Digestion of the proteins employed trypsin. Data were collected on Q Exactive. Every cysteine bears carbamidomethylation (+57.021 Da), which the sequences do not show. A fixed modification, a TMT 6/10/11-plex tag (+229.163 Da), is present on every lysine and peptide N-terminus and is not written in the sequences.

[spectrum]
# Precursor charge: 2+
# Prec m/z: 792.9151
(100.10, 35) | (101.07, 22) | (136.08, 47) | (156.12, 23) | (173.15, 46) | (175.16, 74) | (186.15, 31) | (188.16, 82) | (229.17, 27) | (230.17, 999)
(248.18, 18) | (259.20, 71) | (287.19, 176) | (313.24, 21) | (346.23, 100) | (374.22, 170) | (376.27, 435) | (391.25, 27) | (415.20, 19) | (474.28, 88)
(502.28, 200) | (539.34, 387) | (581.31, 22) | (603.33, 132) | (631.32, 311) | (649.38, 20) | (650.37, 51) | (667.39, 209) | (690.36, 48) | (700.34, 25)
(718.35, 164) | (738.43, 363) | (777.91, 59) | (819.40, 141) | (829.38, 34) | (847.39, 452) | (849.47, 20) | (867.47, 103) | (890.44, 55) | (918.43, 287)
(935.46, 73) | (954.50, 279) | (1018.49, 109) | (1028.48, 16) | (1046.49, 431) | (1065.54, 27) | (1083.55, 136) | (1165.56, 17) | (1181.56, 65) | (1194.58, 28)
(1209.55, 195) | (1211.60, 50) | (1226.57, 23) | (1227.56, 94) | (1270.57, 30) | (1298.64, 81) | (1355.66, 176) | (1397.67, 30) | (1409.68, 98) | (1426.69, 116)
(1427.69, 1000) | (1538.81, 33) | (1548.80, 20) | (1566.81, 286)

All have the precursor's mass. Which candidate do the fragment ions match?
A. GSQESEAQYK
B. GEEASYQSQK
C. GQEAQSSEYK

GSQESEAQYK, option A. Matched b and y ions per candidate: 18 for A, 4 for B and 6 for C.

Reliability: confident
Marked peaks:
immonium Q 101.07
immonium Y 136.08
cleaved tag 230.17
a1 259.20
b1 287.19
a2 346.23
b2 374.22
y1 376.27
a3 474.28
b3 502.28
y2 539.34
a4 603.33
b4 631.32
y3-H2O 649.38
y3-NH3 650.37
y3 667.39
a5 690.36
b5-H2O 700.34
b5 718.35
y4 738.43
a6 819.40
b6-H2O 829.38
b6 847.39
y5-H2O 849.47
y5 867.47
a7 890.44
b7 918.43
y6 954.50
a8 1018.49
b8-H2O 1028.48
b8 1046.49
y7-H2O 1065.54
y7 1083.55
a9 1181.56
y8-NH3 1194.58
b9 1209.55
y8 1211.60
y9 1298.64